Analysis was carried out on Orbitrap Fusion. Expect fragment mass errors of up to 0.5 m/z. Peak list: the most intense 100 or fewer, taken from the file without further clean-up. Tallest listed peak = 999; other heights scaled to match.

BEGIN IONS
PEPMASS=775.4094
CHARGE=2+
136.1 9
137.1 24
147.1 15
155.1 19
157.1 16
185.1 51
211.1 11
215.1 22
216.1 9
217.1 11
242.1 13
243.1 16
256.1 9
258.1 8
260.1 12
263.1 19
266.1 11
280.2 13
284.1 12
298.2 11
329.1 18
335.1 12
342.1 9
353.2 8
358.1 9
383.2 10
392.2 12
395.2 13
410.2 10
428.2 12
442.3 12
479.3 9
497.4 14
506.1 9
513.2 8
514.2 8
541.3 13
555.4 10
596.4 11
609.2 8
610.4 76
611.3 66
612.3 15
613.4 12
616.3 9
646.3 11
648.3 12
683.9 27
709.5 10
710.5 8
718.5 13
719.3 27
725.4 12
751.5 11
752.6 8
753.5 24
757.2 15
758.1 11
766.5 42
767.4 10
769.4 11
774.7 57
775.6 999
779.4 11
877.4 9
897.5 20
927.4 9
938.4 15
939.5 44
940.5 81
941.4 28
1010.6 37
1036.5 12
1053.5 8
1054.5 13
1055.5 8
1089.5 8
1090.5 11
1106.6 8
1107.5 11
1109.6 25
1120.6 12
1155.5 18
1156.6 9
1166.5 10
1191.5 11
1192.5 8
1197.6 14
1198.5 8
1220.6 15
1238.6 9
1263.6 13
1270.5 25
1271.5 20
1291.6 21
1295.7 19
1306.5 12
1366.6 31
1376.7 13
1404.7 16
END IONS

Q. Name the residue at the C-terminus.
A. The residue is arginine (R).

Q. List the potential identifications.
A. LR[+10.0083]DTDTLDLSGPAR[+10.0083] (confidence 0.99)

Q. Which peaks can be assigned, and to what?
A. 185.1 [y1], 256.1 [y2], 353.2 [y3], 410.2 [y4], 497.4 [y5], 610.4 [y6], 725.4 [y7], 939.5 [y9], 1054.5 [y10], 1155.5 [y11], 1270.5 [y12], 719.3 [y13++], 280.2 [b2], 395.2 [b3], 940.5 [b8], 1053.5 [b9], 1197.6 [b11], 392.2 [y4-H2O], 263.1 [b2-NH3], 1036.5 [b9-NH3], 766.5 [parent-H2O++], 941.4 [b8 M+1], 1055.5 [y10 M+1], 1156.6 [y11 M+1], 1198.5 [b11 M+1], 1271.5 [y12 M+1]

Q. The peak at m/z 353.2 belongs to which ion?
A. At m/z 353.2: y3, corresponding to the last 3 residues (PAR), charge 1+.

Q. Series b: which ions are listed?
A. b2, b3, b8, b9 and b11.